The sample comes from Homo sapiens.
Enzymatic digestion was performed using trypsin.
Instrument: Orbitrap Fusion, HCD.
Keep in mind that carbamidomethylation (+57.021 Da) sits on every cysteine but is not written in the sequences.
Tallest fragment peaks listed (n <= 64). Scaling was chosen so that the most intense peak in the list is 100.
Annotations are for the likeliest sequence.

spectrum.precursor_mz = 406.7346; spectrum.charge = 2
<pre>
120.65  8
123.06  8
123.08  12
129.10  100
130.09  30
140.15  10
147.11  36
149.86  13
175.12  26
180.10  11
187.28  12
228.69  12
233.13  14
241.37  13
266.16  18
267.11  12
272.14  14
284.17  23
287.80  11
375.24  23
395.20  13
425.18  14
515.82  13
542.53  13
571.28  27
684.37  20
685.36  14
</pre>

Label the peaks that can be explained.
147.11 y1 +K, 284.17 y2 +H, 571.28 y5 +SAE, 684.37 y6 +L, 129.10 y1-H2O, 130.09 y1-NH3, 266.16 y2-H2O, 425.18 internal SAEH

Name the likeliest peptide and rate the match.
KLSAEHK
Match confidence: 0.98

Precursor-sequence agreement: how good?
From the calculated m/z, 406.7349, an error of -0.7 ppm follows.

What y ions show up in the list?
y1, y2, y5 and y6.